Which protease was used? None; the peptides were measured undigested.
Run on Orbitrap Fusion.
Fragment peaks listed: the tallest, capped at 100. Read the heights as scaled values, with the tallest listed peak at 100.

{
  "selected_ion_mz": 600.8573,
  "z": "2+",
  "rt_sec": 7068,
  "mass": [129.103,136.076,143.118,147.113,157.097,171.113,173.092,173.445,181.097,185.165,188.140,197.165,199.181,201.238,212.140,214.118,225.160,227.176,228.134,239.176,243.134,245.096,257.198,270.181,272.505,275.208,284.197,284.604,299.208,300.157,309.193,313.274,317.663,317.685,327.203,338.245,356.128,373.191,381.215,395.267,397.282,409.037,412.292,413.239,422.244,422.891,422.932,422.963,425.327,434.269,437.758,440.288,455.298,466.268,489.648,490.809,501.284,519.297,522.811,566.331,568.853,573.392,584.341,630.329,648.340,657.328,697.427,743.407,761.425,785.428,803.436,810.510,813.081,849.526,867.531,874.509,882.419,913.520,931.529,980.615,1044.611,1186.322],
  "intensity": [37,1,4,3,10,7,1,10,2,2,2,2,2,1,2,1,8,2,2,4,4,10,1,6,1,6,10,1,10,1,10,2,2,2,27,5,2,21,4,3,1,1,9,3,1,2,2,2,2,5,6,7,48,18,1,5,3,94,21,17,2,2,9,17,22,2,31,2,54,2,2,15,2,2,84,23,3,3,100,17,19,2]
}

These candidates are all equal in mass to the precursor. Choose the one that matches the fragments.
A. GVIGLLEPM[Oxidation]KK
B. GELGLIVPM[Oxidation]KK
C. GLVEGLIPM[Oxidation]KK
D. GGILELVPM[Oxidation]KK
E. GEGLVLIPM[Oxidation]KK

Chosen: A (GVIGLLEPM[Oxidation]KK). Count of matched b and y ions: 17 for A, 5 for B, 8 for C, 5 for D and 4 for E.

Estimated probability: 99%
Peaks accounted for: y1 +K = 147.113 | y2 +K = 275.208 | y3 +M[Oxidation] = 422.244 | y4 +P = 519.297 | y5 +E = 648.340 | y6 +L = 761.425 | y6 2+ = 381.215 | y7 +L = 874.509 | y7 2+ = 437.758 | y8 +G = 931.529 | y8 2+ = 466.268 | y9 +I = 1044.611 | y9 2+ = 522.811 | b2 +GV = 157.097 | b3 +I = 270.181 | b4 +G = 327.203 | b5 +L = 440.288 | y2-H2O = 257.198 | y4-CH4SO = 455.298 | y4-H2O = 501.284 | y5-CH4SO = 584.341 | y5-H2O = 630.329 | y6-CH4SO = 697.427 | y6-H2O = 743.407 | y7-CH4SO = 810.510 | y8-CH4SO = 867.531 | y8-H2O = 913.520 | y8-CH4SO 2+ = 434.269 | y9-CH4SO = 980.615 | y9-CH4SO 2+ = 490.809 | b4-H2O = 309.193 | a2 = 129.103 | a4 = 299.208 | a5 = 412.292 | precursor-CH4SO 2+ = 568.853 | internal IG-CO = 143.118 | internal IG = 171.113 | internal LL-CO = 199.181 | internal LL = 227.176 | internal LE = 243.134 | internal PM[Oxidation] = 245.096 | internal IGL = 284.197 | internal PM[Oxidation]K = 373.191 | internal IGLL = 397.282 | internal GLLE = 413.239